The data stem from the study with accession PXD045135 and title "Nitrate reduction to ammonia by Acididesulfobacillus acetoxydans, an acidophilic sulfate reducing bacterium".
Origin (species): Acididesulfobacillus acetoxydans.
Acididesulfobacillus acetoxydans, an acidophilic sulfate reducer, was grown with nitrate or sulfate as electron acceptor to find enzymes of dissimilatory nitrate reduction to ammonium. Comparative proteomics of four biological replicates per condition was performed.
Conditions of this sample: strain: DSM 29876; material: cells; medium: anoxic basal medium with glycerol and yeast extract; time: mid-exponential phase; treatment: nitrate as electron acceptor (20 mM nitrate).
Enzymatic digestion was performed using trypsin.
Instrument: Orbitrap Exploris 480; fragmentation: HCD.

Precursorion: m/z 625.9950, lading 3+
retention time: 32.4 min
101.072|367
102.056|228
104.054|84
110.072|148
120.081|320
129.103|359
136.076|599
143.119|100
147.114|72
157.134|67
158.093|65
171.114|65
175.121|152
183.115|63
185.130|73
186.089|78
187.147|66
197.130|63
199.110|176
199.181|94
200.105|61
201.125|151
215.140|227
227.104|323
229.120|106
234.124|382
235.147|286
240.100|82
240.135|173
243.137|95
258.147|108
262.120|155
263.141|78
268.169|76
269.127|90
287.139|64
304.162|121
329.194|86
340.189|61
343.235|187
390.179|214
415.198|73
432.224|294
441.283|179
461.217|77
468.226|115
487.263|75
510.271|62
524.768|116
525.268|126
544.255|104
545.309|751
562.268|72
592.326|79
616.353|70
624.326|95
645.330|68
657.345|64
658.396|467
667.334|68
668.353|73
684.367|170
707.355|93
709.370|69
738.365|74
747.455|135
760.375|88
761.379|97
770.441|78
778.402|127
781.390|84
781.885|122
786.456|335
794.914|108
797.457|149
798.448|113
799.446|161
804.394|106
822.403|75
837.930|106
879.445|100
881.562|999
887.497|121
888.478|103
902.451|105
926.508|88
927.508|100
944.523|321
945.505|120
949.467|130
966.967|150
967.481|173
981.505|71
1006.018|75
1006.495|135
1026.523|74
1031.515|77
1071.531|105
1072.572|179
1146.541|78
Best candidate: NFQATLEQGTQILQER
Reliability: 0.99
Competing matches: none close
PTMs: none; Formula: C80H130N24O28; Explained intensity: 35%; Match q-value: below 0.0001; From protein: Alanine--tRNA ligase (alaS, A0A8S0WYL7); Location: 355-370; Protein's organism: Acididesulfobacillus acetoxydans; Order not shown by the fragments: N1-F2, L6-E7
Annotated peaks: 175.12 y1, 304.16 y2, 432.22 y3, 545.31 y4, 658.40 y5, 786.46 y6, 887.50 y7, 944.52 y8, 1072.57 y9, 262.12 b2, 390.18 b3, 461.22 b4, 562.27 b5, 804.39 b7, 158.09 y1-NH3, 287.14 y2-NH3, 415.20 y3-NH3, 926.51 y8-H2O, 927.51 y8-NH3, 544.26 b5-H2O, 657.35 b6-H2O, 234.12 a2, 101.07 imm Q, 102.06 imm E, 120.08 imm F